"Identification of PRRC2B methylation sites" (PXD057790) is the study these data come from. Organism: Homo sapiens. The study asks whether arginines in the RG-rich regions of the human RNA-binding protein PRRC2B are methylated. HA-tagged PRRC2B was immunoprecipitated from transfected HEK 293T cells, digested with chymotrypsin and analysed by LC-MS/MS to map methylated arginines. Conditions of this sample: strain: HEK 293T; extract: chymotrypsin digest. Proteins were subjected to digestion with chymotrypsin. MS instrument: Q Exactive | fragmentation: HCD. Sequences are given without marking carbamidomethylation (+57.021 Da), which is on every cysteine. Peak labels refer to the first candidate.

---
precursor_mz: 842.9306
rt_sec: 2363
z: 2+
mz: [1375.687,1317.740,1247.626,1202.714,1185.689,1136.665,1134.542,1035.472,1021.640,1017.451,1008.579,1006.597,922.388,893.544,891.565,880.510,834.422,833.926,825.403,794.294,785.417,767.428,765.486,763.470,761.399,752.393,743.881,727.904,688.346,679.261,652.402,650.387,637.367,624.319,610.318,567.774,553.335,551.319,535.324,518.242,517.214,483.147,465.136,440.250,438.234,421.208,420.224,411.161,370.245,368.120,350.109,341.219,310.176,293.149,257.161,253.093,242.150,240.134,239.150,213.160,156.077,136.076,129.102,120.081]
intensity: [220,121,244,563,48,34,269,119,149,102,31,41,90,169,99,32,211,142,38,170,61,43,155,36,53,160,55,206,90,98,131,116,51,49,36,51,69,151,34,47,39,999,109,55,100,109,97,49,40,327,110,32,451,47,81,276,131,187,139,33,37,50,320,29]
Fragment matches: y2 310.18, y3 438.23, y4 551.32, y5 650.39, y6 763.47, y7 891.57, y8 1006.60, y9++ 553.34, y10 1202.71, y11 1317.74, y12++ 727.90, y13++ 785.42, b3 368.12, b4 483.15, b7 794.29, b8 922.39, b9 1035.47, b9++ 518.24, b10 1134.54, b10++ 567.77, b11 1247.63, b11++ 624.32, b12 1375.69, b12++ 688.35, b13++ 752.39, y2-NH3 293.15, y3-H2O 420.22, y3-NH3 421.21, y10-NH3 1185.69, b3-H2O 350.11, b4-H2O 465.14, b13-NH3++ 743.88, precursor-H2O++ 833.93, precursor-NH3++ 834.42, IV internal 213.16, LQ internal 242.15, DH internal 253.09, QK internal 257.16, VLQ internal 341.22, LQK internal 370.25, PVDK internal 440.25, PVDKIV internal 652.40, imm Y 136.08
Rank 1: DDHDPVDKIVLQKY (confidence 99%)
Monoisotopic mass: 1683.8468 Da
Mass error: -0.1 ppm
Explained intensity: 78%
Source protein: Heterogeneous nuclear ribonucleoproteins A2/B1 (HNRNPA2B1, P22626)
Residues: 161-174
Species: Homo sapiens
Stretches of unproven order: none